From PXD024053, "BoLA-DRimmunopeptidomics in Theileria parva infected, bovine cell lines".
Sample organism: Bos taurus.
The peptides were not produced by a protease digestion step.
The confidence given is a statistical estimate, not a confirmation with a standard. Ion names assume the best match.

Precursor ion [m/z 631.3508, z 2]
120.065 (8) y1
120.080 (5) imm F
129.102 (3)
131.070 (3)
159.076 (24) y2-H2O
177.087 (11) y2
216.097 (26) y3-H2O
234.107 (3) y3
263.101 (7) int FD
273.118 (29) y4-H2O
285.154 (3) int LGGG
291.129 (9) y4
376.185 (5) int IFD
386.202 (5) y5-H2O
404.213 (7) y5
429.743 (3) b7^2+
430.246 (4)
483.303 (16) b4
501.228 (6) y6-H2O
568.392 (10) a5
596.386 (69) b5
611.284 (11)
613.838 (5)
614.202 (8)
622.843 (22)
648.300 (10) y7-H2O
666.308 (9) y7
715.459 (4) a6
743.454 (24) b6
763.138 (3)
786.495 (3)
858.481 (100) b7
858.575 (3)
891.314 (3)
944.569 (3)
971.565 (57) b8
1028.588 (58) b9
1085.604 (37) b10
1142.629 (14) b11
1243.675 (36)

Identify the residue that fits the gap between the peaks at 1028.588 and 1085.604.
That is a gap of 57.016, so it matches glycine (G) (residue mass 57.021).

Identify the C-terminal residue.
Threonine (T)

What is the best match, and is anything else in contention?
RNVLIFDLGGGT
Posterior probability: 99%
Could also be: none found

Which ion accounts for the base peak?
m/z 858.481 is due to b7, that is, the first 7 residues (RNVLIFD), charge 1+.